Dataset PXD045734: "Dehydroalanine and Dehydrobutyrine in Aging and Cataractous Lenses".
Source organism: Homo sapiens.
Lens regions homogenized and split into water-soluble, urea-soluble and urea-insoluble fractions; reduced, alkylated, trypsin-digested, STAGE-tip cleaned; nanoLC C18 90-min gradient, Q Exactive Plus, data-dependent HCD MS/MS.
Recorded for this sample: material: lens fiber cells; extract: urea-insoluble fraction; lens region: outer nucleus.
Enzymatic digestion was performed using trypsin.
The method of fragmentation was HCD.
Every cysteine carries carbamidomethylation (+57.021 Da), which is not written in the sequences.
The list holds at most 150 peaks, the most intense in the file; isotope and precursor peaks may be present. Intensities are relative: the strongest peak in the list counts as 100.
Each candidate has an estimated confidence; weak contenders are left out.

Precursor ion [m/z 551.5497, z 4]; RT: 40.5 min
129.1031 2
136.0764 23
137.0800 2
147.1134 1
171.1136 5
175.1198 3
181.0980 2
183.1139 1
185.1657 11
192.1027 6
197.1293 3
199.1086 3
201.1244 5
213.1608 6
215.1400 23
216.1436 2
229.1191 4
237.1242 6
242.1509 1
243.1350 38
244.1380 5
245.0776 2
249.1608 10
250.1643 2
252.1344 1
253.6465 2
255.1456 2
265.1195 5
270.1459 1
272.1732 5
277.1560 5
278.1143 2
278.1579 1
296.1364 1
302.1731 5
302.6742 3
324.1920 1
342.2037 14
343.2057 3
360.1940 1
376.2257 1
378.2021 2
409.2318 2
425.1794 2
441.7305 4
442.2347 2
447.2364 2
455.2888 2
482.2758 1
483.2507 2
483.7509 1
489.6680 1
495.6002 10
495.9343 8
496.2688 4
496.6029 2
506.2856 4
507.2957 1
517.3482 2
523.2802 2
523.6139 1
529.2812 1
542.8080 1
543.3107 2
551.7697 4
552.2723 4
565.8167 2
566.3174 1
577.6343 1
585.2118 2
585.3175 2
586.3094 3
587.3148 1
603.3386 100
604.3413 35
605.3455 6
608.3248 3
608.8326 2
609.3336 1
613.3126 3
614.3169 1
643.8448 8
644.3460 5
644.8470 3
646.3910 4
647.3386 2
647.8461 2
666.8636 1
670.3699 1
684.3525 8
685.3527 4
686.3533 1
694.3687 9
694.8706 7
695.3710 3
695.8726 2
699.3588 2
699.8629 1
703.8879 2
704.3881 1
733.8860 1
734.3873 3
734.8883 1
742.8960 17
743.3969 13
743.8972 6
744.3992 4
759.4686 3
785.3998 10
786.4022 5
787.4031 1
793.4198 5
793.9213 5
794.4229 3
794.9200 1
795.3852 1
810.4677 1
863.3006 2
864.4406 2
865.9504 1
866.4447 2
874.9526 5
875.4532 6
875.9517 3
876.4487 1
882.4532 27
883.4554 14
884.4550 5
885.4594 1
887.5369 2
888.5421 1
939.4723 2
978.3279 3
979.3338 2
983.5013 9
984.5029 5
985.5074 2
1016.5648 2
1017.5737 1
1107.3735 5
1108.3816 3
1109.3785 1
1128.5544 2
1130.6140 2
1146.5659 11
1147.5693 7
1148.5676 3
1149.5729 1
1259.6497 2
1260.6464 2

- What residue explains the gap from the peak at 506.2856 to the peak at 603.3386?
  The separation is 97.0530, consistent with proline (P) at residue mass 97.0528.

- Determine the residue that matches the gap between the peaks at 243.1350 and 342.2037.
  The gap is 99.0687, which matches valine (V), residue mass 99.0684.

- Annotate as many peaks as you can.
  136.08: imm. Y, 137.08: imm. Y 13C, 171.11: int TP-CO, 175.12: y(1), 181.10: int TP-H2O, 185.17: int VL-CO, 199.11: int TP, 201.12: int EV-CO, 213.16: int VL, 215.14: a(2), 216.14: a(2) 13C, 229.12: int EV, 237.12: int YT-CO, 243.14: b(2), 244.14: b(2) 13C, 249.16: int LY-CO, 250.16: int LY-CO 13C, 252.13: int PTA-H2O, 253.65: y(4)++, 255.15: y(2)-NH3, 265.12: int YT, 270.15: int PTA, 272.17: y(2), 277.16: int LY, 278.16: int LY 13C, 302.17: y(5)++, 302.67: y(5)++ 13C, 324.19: b(3)-H2O, 342.20: b(3), 343.21: b(3) 13C, 360.19: int LYT-H2O, 376.23: int VLY, 378.20: int LYT, 409.23: y(3), 455.29: b(4), 482.28: int IRPD, 495.60: y(13)+++, 495.93: y(13)+++ 13C, 496.27: y(13)+++ 13C2, 496.60: y(13)+++ 13C3, 506.29: y(4), 523.28: y(18)++++, 529.28: y(14)+++, 542.81: y(9)++, 586.31: y(5)-NH3, 587.31: y(5)-NH3 13C, 603.34: y(5), 604.34: y(5) 13C, 605.35: y(5) 13C2, 608.32: y(10)++, 643.84: y(11)++, 644.35: y(11)++ 13C, 644.85: y(11)++ 13C2, 670.37: int PTAMIR, 694.37: y(12)++, 694.87: y(12)++ 13C, 695.37: y(12)++ 13C2, 695.87: y(12)++ 13C3, 733.89: y(13)-H2O++, 734.39: y(13)-NH3++, 734.89: y(13)-NH3++ 13C, 742.90: y(13)++, 743.40: y(13)++ 13C, 743.90: y(13)++ 13C2, 744.40: y(13)++ 13C3, 793.42: y(14)++, 793.92: y(14)++ 13C, 794.42: y(14)++ 13C2, 794.92: y(14)++ 13C3, 866.44: y(15)-NH3++, 874.95: y(15)++, 875.45: y(15)++ 13C, 875.95: y(15)++ 13C2, 876.45: y(15)++ 13C3

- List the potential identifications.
  IEVLYTPTAMIRPDPPHPR (secure)